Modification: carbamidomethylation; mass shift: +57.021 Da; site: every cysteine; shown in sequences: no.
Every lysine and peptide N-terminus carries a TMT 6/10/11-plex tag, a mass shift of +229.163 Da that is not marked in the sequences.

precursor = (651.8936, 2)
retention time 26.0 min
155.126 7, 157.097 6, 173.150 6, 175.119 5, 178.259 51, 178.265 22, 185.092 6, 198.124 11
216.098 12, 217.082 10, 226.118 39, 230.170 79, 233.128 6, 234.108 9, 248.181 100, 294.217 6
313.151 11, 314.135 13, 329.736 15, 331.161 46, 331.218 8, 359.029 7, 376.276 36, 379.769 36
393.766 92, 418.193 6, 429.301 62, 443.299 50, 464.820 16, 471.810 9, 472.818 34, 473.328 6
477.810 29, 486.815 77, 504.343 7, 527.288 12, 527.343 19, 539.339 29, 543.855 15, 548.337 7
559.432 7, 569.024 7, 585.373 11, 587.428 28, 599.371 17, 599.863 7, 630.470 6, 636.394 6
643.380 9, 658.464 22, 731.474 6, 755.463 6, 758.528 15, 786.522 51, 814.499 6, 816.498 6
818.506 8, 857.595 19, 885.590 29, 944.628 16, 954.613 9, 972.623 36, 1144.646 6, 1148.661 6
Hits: {"KAQVSPQS": "99%"}
Elemental formula: C51[13C]8H101N13[15N]2O17
Error: +1.3 ppm
Bonds covered: 7 of 7
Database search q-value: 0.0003
Precursor neutral mass: 1301.773 Da
Order taken from the database: none
Interpreted peaks: 234.11 [y(2)]; 331.16 [y(3)]; 418.19 [y(4)]; 587.43 [b(1)]; 658.46 [b(2)]; 786.52 [b(3)]; 885.59 [b(4)]; 443.30 [b(4)++]; 972.62 [b(5)]; 486.82 [b(5)++]; 599.37 [b(7)++]; 216.10 [y(2)-H2O]; 217.08 [y(2)-NH3]; 313.15 [y(3)-H2O]; 314.14 [y(3)-NH3]; 954.61 [b(5)-H2O]; 477.81 [b(5)-H2O++]; 559.43 [a(1)]; 630.47 [a(2)]; 758.53 [a(3)]; 857.60 [a(4)]; 944.63 [a(5)]; 643.38 [precursor-NH3++]; 230.17 [tag ion]

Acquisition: The specimen is from Cricetulus griseus. Recorded for this sample: tmt channels: CHO-K1-IgG cells, CHL-YN-IgG cells, lung tissue (triplicates); fraction: 12. Peptides were generated by digestion with trypsin. Tandem mass spectra were obtained on Orbitrap Fusion Lumos by means of HCD fragmentation.